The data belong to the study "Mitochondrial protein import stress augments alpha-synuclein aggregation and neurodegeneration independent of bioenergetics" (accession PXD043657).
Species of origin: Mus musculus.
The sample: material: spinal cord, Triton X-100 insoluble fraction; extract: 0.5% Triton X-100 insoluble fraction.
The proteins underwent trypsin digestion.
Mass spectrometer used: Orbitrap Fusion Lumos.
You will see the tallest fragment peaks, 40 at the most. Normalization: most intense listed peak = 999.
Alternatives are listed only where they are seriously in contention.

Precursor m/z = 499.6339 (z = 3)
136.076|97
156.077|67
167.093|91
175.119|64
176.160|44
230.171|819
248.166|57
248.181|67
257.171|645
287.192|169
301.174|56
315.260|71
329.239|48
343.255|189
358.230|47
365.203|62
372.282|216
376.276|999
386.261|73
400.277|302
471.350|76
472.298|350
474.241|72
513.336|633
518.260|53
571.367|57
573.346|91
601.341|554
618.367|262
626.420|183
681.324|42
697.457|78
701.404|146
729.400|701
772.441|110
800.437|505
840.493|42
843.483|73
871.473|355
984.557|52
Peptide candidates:
1. [TMT6plex]-LEEQAALHK[TMT6plex] | very strong
Modifications: a TMT 6/10/11-plex tag on the N-terminus and a TMT 6/10/11-plex tag on K9
Elemental formula: C61[13C]8H115N15[15N]2O19
Error: +2.3 ppm
Explained intensity: 76%
Cleavages seen: 8 of 8
Protein match: Plectin (Plec, Q9QXS1)
Residues: 2025-2033
Measured neutral mass: 1495.880 Da
Matched peaks: 230.171 -> whole tag | 257.171 -> y2(2+) | 315.260 -> a1 | 343.255 -> b1 | 376.276 -> y1 | 472.298 -> b2 | 513.336 -> y2 | 573.346 -> a3 | 601.341 -> b3 | 626.420 -> y3 | 697.457 -> y4 | 701.404 -> a4 | 729.400 -> b4 | 772.441 -> a5 | 800.437 -> b5 | 843.483 -> a6 | 871.473 -> b6 | 984.557 -> b7